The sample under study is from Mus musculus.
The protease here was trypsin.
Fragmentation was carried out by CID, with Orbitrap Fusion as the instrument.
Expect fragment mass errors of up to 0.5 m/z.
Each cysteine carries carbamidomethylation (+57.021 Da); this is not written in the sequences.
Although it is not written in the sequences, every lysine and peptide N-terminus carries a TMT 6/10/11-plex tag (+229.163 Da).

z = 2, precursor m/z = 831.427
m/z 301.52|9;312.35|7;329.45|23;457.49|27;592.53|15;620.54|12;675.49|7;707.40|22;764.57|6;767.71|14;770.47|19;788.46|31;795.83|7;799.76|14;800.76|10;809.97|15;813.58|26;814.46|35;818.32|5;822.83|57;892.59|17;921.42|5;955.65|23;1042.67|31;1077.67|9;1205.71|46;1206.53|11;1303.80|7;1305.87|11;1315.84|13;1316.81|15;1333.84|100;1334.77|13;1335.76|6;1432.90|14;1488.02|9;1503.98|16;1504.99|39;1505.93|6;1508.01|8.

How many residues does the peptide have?
13 residues.

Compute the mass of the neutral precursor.
The m/z less the proton mass (1.00728), all multiplied by 2, is 1660.839 Da.

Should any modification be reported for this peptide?
No reportable modification.

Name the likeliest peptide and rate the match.
VQYSGQGQQQPGR [99%]

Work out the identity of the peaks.
1333.84 is y12 or b10 | 822.83 is precursor-H2O^2+ | 1205.71 is y11 | 1042.67 is y10 | 457.49 is b2 or y4 | 955.65 is y9 | 329.45 is b1 or y3 | 707.40 is b4 | 770.47 is y7 | 892.59 is b6 | 592.53 is a3 | 1316.81 is b10-NH3 or y12-NH3 | 1315.84 is b10-H2O | 620.54 is b3 | 1305.87 is a10 | 1206.53 is y11 13C | 1077.67 is b8 | 301.52 is a1 | 1488.02 is b12 | 312.35 is y3-NH3 | 764.57 is b5

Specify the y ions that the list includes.
y7, y9, y10 and y11.

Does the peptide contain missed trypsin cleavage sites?
No missed sites.

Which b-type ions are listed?
b3, b4, b5, b6, b8 and b12.